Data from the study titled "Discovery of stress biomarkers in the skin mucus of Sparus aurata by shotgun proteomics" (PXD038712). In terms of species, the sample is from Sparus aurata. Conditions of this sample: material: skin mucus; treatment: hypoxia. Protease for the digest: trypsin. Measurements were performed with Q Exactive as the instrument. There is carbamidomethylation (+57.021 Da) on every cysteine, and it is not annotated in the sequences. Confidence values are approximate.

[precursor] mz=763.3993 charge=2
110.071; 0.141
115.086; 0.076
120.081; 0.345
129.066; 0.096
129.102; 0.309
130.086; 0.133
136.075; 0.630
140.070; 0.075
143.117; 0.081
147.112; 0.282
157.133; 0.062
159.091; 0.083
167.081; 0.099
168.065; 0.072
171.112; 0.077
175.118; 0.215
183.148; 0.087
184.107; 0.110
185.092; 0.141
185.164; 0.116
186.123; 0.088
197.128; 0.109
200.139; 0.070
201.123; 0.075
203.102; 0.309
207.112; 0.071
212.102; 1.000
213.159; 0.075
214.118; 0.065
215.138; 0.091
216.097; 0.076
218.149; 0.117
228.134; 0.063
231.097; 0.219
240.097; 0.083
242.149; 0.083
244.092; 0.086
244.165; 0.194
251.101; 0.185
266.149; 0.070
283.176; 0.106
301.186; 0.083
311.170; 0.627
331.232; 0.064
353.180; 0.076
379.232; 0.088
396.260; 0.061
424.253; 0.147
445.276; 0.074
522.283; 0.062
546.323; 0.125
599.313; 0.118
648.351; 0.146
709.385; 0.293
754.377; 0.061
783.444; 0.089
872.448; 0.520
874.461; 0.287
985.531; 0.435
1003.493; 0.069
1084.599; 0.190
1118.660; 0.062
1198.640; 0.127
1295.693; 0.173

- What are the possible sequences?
  1. TEPNVLYYTNLAK | 99%

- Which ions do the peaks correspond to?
  129.102 y1-H2O, 130.086 y1-NH3, 136.075 imm Y, 147.112 y1, 200.139 y2-H2O, 201.123 y2-NH3, 203.102 a2, 218.149 y2, 231.097 b2, 311.170 PNV internal, 331.232 y3, 424.253 PNVL internal, 445.276 y4, 546.323 y5, 648.351 y11(2+), 709.385 y6, 872.448 y7, 985.531 y8, 1084.599 y9, 1198.640 y10, 1295.693 y11

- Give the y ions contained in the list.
  y1, y2, y3, y4, y5, y6, y7, y8, y9, y10 and y11.

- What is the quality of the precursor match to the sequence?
  Calculation gives m/z 763.3985, hence an error of +1.1 ppm.